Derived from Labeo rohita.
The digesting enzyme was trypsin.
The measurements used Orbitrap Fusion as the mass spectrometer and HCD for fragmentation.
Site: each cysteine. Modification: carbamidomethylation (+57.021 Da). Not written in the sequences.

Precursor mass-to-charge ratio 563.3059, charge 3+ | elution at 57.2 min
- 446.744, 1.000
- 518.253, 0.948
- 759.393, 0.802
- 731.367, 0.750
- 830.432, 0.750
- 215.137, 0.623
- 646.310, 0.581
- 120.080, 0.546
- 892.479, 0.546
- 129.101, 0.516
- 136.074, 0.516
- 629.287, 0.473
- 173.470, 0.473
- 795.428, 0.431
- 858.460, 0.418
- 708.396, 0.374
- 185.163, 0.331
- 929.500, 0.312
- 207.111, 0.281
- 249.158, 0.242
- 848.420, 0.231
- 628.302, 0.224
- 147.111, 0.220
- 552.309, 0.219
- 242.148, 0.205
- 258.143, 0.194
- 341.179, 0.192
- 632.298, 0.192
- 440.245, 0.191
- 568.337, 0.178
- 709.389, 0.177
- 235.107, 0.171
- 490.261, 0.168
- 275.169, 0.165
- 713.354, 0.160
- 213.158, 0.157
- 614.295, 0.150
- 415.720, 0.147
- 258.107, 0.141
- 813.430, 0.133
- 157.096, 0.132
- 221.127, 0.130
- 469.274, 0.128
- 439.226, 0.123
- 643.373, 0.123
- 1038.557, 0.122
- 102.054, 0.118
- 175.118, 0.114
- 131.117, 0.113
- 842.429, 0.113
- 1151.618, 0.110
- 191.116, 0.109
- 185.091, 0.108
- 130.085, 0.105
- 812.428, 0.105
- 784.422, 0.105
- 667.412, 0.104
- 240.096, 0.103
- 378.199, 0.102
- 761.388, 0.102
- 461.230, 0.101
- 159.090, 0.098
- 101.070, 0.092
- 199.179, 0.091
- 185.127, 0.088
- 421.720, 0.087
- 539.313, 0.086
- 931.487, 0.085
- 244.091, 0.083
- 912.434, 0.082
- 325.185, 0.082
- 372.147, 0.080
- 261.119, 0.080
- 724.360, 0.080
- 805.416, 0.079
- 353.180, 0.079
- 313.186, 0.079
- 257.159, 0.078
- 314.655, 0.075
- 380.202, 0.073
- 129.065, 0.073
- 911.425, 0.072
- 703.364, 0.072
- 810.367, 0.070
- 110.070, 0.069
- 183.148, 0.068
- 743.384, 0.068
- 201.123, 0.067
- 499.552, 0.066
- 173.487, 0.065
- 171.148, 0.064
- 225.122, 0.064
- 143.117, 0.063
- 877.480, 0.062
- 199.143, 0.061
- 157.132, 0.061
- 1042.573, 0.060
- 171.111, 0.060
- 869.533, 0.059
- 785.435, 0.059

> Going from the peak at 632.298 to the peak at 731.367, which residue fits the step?
The match is valine (V): gap 99.069, residue mass 99.068.

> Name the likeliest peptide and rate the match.
DFKPGSVVVLQGGEQK
Certainty: confident, 99%

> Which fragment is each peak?
101.070 = imm Q; 102.054 = imm E; 120.080 = imm F; 129.101 = y1-H2O; 130.085 = y1-NH3; 147.111 = y1; 235.107 = a2; 244.091 = internal GGE; 257.159 = y2-H2O; 258.143 = y2-NH3; 275.169 = y2; 314.655 = y6-H2O^2; 341.179 = internal PGSV; 372.147 = internal QGGE; 380.202 = y7^2; 415.720 = b8^2; 440.245 = internal PGSVV; 461.230 = y4; 518.253 = y5; 539.313 = internal PGSVVV; 628.302 = y6-H2O; 629.287 = y6-NH3; 632.298 = b6; 646.310 = y6; 713.354 = b7-H2O; 731.367 = b7; 759.393 = y7; 812.428 = b8-H2O; 830.432 = b8; 858.460 = y8; 929.500 = b9

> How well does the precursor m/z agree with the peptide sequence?
Taking 563.3053 as the calculated m/z, the error equals +1.1 ppm.

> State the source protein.
Xaa-Pro dipeptidase (ROHU_012542, A0A498LC44), residues 186 to 201; it is shared, with other genes numbering 2.

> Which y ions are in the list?
y1, y2, y4, y5, y6, y7 and y8.